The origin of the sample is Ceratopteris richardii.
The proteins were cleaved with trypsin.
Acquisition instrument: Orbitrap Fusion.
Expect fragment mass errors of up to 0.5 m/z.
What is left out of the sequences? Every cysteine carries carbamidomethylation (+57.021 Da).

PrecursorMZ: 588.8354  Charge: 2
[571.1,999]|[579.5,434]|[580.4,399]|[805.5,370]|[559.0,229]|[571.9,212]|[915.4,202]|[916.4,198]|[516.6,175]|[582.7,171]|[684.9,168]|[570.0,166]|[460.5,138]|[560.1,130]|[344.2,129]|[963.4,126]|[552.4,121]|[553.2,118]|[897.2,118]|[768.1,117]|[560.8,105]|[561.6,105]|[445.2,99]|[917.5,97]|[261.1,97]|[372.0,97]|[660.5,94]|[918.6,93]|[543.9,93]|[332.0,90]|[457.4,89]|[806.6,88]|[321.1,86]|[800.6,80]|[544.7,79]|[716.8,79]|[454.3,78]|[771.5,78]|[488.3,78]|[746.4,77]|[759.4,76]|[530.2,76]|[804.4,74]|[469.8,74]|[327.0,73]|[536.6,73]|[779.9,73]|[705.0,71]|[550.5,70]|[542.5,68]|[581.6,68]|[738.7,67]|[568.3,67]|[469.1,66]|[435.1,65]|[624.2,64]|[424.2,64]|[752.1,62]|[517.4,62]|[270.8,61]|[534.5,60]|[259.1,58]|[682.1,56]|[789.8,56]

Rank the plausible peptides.
SGNIFVAEVLK
Confidence in the match: confident, 98%

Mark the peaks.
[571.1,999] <?>|[579.5,434] <prec-H2O++>|[580.4,399] <?>|[805.5,370] <y7+>|[559.0,229] <?>|[571.9,212] <?>|[915.4,202] <?>|[916.4,198] <?>|[516.6,175] <?>|[582.7,171] <?>|[684.9,168] <?>|[570.0,166] <?>|[460.5,138] <?>|[560.1,130] <?>|[344.2,129] <a4+>|[963.4,126] <?>|[552.4,121] <?>|[553.2,118] <?>|[897.2,118] <?>|[768.1,117] <?>|[560.8,105] <?>|[561.6,105] <?>|[445.2,99] <?>|[917.5,97] <?>|[261.1,97] <?>|[372.0,97] <b4+>|[660.5,94] <?>|[918.6,93] <?>|[543.9,93] <?>|[332.0,90] <?>|[457.4,89] <?>|[806.6,88] <y7+ iso1>|[321.1,86] <?>|[800.6,80] <b8-H2O+>|[544.7,79] <?>|[716.8,79] <?>|[454.3,78] <?>|[771.5,78] <?>|[488.3,78] <y4+>|[746.4,77] <?>|[759.4,76] <?>|[530.2,76] <?>|[804.4,74] <?>|[469.8,74] <?>|[327.0,73] <?>|[536.6,73] <?>|[779.9,73] <?>|[705.0,71] <?>|[550.5,70] <?>|[542.5,68] <?>|[581.6,68] <?>|[738.7,67] <?>|[568.3,67] <?>|[469.1,66] <?>|[435.1,65] <?>|[624.2,64] <?>|[424.2,64] <?>|[752.1,62] <?>|[517.4,62] <?>|[270.8,61] <?>|[534.5,60] <?>|[259.1,58] <b3+>|[682.1,56] <?>|[789.8,56] <?>

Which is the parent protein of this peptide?
PDZ domain-containing protein (KP509_24G075800, A0A8T2RZ22), residues 112 to 122.

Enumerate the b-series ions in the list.
b3 and b4.

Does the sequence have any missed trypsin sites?
Zero.